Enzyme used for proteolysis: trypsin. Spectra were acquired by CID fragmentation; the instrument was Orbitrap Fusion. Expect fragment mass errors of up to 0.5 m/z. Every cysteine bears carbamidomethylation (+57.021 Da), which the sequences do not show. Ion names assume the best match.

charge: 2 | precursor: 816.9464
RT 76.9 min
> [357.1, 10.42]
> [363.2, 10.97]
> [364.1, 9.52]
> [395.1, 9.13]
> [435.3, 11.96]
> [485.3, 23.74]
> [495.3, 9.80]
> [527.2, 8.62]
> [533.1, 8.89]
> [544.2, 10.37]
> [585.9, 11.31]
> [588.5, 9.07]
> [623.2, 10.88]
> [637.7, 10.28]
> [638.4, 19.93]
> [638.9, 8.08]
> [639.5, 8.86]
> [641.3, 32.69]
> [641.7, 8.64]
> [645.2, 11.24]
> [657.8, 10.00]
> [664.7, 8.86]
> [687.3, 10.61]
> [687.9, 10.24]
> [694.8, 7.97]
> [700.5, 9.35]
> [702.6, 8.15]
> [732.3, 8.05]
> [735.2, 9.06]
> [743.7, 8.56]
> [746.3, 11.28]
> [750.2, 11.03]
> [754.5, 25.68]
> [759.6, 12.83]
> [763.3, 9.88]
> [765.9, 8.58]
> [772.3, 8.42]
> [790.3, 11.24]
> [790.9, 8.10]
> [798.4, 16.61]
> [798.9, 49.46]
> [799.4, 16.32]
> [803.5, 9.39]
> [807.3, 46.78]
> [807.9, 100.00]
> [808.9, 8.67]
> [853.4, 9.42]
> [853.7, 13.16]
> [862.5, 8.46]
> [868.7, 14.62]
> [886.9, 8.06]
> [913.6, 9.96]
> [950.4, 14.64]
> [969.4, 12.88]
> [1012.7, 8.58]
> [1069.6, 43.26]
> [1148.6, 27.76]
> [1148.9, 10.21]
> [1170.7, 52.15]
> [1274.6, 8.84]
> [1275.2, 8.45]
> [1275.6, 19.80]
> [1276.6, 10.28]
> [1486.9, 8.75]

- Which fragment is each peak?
  b3 364.1
a4 435.3
y4 485.3
y10^2+ 585.9
a6 623.2
y5 641.3
y6 754.5
prec-H2O^2+ 807.9
y9 1069.6
b10 1148.6
y10 1170.7

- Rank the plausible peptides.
  1) ESFVTSEVIRPLQK, probability 99%

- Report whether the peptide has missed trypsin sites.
  It has none.

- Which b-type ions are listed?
  b3 and b10.

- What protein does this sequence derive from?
  BRK domain-containing protein (AB1Y20_013409, A0AB34IFQ7), residues 1063 to 1076.